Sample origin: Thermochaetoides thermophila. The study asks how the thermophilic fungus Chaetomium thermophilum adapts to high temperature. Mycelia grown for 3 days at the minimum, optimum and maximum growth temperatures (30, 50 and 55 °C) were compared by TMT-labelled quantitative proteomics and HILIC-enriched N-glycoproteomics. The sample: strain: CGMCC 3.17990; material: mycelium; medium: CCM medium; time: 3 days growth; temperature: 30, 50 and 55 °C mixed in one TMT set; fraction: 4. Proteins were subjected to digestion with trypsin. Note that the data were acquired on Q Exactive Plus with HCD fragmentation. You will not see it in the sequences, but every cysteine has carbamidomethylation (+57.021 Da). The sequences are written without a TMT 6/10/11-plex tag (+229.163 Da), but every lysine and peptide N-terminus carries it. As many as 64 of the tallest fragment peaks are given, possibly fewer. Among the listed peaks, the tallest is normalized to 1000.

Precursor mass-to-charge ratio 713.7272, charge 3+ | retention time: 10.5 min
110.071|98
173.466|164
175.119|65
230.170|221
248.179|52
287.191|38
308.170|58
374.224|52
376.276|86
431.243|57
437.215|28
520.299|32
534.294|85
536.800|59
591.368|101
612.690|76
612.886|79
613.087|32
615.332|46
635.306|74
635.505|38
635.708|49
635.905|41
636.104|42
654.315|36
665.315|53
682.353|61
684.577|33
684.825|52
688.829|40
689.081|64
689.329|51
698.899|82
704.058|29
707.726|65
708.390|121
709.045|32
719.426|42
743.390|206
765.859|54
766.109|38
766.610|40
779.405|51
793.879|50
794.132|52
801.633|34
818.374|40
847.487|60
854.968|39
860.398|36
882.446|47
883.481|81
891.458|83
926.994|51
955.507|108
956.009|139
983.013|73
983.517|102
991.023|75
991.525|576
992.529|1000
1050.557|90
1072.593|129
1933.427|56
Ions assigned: 376.28 y1 +K; 591.37 y3 +SQ; 719.43 y4 +Q; 847.49 y5 +Q; 1072.59 y7 +PQ; 536.80 y7++; 698.90 y10++ +PAR; 854.97 y13++ +PSQ; 883.48 y14++ +G; 926.99 y15++ +S; 287.19 b1 +G; 374.22 b2 +S; 431.24 b3 +G; 615.33 b5 +PS; 743.39 b6 +Q; 534.29 b9++ +PAR; 882.45 b15++; 1050.56 b9-NH3; 707.73 precursor-H2O+++; 230.17 cleaved tag
Proposed sequence: GSGPSQPARPQQQSQK
How sure: 0.99
Theoretical neutral mass: 2138.1598 Da
Precursor mass error: -0.0 ppm
Taxon: Chaetomium thermophilum
Peptide ends: one end was not made by the enzyme
Order not shown by the fragments: P4-S5, P7-R9, P10-Q11, S14-Q15